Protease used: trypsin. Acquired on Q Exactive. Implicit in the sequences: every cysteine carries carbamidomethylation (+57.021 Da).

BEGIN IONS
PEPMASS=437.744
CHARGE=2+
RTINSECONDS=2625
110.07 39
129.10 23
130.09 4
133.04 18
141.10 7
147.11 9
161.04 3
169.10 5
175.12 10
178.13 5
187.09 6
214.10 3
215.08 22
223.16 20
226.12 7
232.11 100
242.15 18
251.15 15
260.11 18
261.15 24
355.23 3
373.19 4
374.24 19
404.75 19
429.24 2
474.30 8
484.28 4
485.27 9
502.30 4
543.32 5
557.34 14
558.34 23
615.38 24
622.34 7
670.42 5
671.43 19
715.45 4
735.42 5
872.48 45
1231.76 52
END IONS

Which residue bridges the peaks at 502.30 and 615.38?
The spacing of 113.08 matches leucine or isoleucine (L/I), whose residue mass is 113.08.

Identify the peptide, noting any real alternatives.
CVLQINK, confident

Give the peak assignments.
147.11 y1; 261.15 y2; 374.24 y3; 502.30 y4; 615.38 y5; 260.11 b2; 373.19 b3; 129.10 y1-H2O; 130.09 y1-NH3; 484.28 y4-H2O; 485.27 y4-NH3; 133.04 a1; 232.11 a2; 355.23 int. LQI

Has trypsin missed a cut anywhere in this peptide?
None.